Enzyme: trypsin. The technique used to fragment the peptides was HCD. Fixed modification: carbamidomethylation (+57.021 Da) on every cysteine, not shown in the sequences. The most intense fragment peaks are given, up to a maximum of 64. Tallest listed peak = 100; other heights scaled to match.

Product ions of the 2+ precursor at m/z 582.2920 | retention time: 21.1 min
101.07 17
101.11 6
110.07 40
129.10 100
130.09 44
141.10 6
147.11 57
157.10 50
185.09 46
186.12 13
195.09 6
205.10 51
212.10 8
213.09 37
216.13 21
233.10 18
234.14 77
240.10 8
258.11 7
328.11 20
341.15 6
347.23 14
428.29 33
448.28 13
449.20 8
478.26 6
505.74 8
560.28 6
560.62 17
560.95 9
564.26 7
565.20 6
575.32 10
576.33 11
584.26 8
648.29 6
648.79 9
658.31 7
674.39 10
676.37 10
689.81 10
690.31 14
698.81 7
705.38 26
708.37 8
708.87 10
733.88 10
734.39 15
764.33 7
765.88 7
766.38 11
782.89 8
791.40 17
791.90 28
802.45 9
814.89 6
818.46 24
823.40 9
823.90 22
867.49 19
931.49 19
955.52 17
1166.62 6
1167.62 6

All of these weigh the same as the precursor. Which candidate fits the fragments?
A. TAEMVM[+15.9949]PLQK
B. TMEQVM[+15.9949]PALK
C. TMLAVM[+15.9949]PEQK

TMEQVM[+15.9949]PALK, choice B.

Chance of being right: 99%
Explained peaks: immonium Q 101.07, immonium K 101.11, y(1)-H2O 129.10, y(1)-NH3 130.09, y(1) 147.11, a(2) 205.10, b(2) 233.10, y(4) 428.29, y(5) 575.32, y(6) 674.39, y(7) 802.45, y(8)-CH4SO 867.49, y(8) 931.49